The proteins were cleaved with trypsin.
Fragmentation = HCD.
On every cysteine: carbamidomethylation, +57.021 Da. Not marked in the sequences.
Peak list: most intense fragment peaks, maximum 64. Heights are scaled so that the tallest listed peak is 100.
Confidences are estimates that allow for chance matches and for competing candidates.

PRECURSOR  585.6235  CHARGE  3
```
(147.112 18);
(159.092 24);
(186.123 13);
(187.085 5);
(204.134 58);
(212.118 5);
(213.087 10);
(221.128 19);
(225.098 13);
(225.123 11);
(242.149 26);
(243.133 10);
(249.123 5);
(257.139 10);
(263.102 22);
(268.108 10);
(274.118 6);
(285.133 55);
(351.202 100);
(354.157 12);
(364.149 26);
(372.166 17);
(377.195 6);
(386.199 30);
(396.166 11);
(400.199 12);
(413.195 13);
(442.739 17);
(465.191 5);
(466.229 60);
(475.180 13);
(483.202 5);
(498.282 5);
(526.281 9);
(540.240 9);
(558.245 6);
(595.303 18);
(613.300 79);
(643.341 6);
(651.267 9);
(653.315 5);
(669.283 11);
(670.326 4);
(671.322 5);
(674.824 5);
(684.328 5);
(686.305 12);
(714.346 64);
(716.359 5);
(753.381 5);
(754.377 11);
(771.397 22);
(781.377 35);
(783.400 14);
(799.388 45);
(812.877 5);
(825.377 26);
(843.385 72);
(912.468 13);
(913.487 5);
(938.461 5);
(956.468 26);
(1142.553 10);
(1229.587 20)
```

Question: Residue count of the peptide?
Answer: 14 residues.

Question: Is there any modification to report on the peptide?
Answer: Modifications to report: none.

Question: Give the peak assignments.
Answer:
  147.112 y(1)
  204.134 y(2)
  351.202 y(3)
  466.229 y(4)
  714.346 y(6)
  843.385 y(7)
  956.468 y(8)
  1229.587 y(10)
  242.149 b(2)
  526.281 b(4)
  613.300 b(5)
  799.388 b(6)
  400.199 b(6) 2+
  912.468 b(7)
  1142.553 b(9)
  186.123 y(2)-H2O
  825.377 y(7)-H2O
  413.195 y(7)-H2O 2+
  938.461 y(8)-H2O
  674.824 y(11)-H2O 2+
  812.877 y(13)-NH3 2+
  225.123 b(2)-NH3
  595.303 b(5)-H2O
  781.377 b(6)-H2O
  498.282 a(4)
  771.397 a(6)
  221.128 int(TF-CO)
  225.098 int(HS)
  243.133 int(IE)
  249.123 int(TF)
  257.139 int(FH-CO)
  263.102 int(FD)
  274.118 int(SW)
  285.133 int(FH)
  354.157 int(FHS-H2O)
  364.149 int(TFD)
  372.166 int(FHS)
  558.245 int(FHSW)
  159.092 imm(W)

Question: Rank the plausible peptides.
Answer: {"LQFHSWIETFDFGK": "99%"}

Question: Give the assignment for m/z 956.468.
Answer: Ion y(8) is the peak at m/z 956.468: the last 8 residues (IETFDFGK), charge 1+.

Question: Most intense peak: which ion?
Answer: Ion y(3) is the peak at m/z 351.202: the last 3 residues (FGK), charge 1+.